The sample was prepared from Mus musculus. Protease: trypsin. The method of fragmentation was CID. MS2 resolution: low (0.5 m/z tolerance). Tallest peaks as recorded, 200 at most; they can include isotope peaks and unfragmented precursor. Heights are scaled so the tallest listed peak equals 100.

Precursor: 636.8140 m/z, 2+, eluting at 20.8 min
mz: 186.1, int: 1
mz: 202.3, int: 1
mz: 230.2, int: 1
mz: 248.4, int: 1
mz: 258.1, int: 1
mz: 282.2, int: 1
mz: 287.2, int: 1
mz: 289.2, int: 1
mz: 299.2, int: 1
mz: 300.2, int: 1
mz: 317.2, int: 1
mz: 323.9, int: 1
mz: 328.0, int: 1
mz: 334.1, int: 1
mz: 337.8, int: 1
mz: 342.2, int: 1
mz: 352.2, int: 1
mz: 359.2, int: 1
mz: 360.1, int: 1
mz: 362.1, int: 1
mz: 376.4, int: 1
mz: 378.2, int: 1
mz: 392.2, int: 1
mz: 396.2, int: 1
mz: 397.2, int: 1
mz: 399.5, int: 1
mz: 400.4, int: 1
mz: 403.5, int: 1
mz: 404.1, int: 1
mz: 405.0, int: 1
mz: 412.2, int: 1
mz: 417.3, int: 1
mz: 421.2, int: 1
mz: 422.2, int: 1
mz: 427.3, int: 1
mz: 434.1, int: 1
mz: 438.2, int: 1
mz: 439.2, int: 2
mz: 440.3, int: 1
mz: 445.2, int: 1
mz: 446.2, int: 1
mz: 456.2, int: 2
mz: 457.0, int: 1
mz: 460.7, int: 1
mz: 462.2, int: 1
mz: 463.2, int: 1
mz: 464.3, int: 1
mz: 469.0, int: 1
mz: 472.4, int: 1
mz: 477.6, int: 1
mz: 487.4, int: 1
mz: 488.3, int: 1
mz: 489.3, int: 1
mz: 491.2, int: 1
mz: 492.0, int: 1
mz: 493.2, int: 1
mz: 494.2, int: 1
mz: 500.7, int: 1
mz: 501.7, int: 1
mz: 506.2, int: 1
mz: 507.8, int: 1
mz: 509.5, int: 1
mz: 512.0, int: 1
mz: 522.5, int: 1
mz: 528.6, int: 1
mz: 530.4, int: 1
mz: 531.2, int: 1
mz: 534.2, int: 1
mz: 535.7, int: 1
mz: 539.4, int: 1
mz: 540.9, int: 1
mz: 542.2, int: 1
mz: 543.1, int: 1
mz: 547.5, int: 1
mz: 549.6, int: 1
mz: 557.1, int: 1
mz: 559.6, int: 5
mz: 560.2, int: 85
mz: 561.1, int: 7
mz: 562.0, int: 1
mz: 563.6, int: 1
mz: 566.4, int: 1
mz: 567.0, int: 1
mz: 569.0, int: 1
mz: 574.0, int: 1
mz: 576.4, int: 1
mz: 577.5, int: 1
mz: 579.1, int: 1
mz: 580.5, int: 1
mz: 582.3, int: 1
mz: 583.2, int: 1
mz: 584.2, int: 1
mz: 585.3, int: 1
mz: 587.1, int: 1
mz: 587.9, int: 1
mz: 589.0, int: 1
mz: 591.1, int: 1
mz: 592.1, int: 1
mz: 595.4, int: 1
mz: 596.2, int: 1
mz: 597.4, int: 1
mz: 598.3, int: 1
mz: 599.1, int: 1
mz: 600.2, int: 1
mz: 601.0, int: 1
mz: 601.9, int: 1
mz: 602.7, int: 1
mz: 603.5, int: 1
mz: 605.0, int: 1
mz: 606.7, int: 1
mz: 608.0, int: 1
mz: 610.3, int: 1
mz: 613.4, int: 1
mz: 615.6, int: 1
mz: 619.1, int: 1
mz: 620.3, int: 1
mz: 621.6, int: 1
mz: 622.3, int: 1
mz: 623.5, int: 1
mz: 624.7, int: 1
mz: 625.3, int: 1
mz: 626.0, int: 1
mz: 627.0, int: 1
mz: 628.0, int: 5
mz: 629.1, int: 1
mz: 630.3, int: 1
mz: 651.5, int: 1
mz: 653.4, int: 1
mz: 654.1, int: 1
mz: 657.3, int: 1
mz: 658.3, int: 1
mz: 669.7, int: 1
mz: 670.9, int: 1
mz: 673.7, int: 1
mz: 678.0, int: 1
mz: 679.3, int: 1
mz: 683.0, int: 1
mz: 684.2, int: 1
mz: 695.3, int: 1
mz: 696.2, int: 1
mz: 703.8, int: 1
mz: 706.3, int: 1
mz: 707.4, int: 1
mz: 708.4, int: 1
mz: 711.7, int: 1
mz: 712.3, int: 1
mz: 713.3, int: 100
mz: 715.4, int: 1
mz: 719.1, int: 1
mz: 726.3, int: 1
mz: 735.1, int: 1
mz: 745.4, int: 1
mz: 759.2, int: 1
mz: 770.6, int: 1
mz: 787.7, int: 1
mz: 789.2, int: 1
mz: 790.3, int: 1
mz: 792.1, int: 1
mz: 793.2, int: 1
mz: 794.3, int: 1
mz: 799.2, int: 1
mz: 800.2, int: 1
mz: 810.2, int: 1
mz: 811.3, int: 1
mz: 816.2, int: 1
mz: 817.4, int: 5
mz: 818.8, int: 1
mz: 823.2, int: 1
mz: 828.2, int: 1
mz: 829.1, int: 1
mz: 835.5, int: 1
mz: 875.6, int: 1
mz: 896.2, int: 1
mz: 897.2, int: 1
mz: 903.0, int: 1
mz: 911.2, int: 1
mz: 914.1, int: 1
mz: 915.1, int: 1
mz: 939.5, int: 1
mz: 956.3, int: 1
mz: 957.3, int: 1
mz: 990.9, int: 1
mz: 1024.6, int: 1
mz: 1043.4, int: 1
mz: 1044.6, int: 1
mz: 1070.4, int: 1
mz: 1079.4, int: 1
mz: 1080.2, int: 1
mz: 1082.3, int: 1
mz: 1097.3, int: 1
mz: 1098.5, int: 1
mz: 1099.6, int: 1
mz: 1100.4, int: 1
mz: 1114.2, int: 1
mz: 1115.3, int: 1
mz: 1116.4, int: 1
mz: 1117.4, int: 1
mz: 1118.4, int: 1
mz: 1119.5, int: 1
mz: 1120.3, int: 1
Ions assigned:
y4: 456.2
y6: 713.3
b3: 560.2
b5: 817.4
y4-NH3: 439.2
precursor-H2O++: 628.0
y4-NH3 isotope: 440.3
y4 isotope: 457.0
b3 isotope: 561.1
Best match: (+229.16)-SQDPC(+57.02)PPSR (high, 90%)
Mods: a TMT 6/10/11-plex tag on the N-terminus and carbamidomethylation on C5
Chemical formula: C49[13C]4H86N15[15N]O18S
Monoisotopic mass: 1271.6131 Da
Share of listed intensity explained: 84%
Cleavages seen: 2 of 8
Neutral mass: 1271.613 Da
Order taken from the database: S1-D3, P4-C5, P6-R9